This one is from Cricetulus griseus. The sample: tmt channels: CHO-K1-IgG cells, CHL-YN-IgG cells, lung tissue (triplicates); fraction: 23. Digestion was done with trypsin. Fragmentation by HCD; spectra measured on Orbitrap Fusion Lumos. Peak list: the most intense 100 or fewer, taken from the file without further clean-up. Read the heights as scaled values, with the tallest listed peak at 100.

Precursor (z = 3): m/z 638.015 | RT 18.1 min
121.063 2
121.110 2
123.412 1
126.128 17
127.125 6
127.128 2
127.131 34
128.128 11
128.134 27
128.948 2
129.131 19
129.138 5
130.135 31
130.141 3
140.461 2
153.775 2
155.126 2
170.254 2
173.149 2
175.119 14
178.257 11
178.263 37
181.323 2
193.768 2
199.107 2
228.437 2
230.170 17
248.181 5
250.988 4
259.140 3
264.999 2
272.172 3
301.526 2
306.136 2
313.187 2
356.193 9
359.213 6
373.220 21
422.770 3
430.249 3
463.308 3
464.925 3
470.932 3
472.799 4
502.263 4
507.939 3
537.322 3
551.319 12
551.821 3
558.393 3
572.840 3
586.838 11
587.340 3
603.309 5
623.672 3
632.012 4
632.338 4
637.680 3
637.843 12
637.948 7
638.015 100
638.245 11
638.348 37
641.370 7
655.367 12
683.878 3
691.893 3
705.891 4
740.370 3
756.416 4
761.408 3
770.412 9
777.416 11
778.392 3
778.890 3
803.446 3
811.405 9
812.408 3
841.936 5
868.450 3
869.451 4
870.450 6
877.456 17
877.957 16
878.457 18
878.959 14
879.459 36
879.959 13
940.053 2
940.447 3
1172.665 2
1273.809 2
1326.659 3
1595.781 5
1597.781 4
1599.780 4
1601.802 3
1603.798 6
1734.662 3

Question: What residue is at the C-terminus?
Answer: Arginine, written R.

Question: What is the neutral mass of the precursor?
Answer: The neutral mass is 1911.023 Da, from (m/z − 1.00728) × 3.

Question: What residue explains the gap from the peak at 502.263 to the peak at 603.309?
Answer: Between the peaks lies a gap of 101.046, matching threonine (T), for which the residue mass is 101.048.

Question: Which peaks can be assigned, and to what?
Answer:
mz,ion
126.128,reporter
127.125,reporter
127.128,reporter
127.131,reporter
128.128,reporter
128.134,reporter
129.131,reporter
129.138,reporter
130.135,reporter
130.141,reporter
175.119,y1
230.170,intact tag
259.140,y2-NH3
356.193,y3-NH3
359.213,b1
373.220,y3
422.770,b4^2
430.249,b2
502.263,y4
551.319,b6^2
551.821,b6^2 isotope
586.838,b7^2
587.340,b7^2 isotope
603.309,y5
632.012,precursor-H2O^3
632.338,precursor-NH3^3
638.015,precursor^3
638.348,precursor^3 isotope
655.367,b8^2
705.891,b9^2
740.370,y6
761.408,b10-H2O^2
770.412,b10^2
777.416,y12^2
811.405,y7
812.408,y7 isotope
940.447,y8
1172.665,b7

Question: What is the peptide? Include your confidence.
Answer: [TMT6plex]-EAGK[TMT6plex]QEAHTEPTR [firm]